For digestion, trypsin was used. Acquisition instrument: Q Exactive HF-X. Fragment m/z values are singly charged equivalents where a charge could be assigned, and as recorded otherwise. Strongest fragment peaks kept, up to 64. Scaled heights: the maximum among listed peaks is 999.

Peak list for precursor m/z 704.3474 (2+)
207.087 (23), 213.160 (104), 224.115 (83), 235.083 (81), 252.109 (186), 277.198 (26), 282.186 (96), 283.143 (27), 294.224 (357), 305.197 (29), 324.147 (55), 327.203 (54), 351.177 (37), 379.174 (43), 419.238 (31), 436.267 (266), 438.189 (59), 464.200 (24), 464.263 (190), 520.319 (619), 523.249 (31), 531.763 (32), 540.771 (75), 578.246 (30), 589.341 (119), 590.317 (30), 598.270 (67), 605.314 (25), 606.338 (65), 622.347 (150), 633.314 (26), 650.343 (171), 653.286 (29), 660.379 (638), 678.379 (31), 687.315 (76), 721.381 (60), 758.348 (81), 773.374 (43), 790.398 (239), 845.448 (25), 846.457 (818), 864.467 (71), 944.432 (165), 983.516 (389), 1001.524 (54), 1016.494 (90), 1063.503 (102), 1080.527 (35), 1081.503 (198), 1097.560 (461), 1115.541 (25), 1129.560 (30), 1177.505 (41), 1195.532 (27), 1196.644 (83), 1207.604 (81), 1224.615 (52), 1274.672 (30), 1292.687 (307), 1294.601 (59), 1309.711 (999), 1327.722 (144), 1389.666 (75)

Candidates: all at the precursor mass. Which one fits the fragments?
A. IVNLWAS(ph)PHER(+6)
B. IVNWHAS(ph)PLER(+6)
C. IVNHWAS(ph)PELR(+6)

Candidate C.

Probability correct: 99%
Fragment matches: 294.224 y2; 520.319 y4; 687.315 y5; 758.348 y6; 944.432 y7; 1081.503 y8; 1195.532 y9; 598.270 y9++; 1294.601 y10; 213.160 b2; 327.203 b3; 464.263 b4; 650.343 b5; 721.381 b6; 277.198 y2-NH3; 589.341 y5-H3PO4; 660.379 y6-H3PO4; 846.457 y7-H3PO4; 464.200 y7-NH3++; 983.516 y8-H3PO4; 1097.560 y9-H3PO4; 1177.505 y9-H2O; 1196.644 y10-H3PO4; 633.314 b5-NH3; 790.398 b7-H3PO4; 1016.494 b9-H3PO4; 1129.560 b10-H3PO4; 436.267 a4; 622.347 a5; 224.115 internal-NH-CO; 252.109 internal-NH; 324.147 internal-HW; 351.177 internal-VNH; 438.189 internal-NHW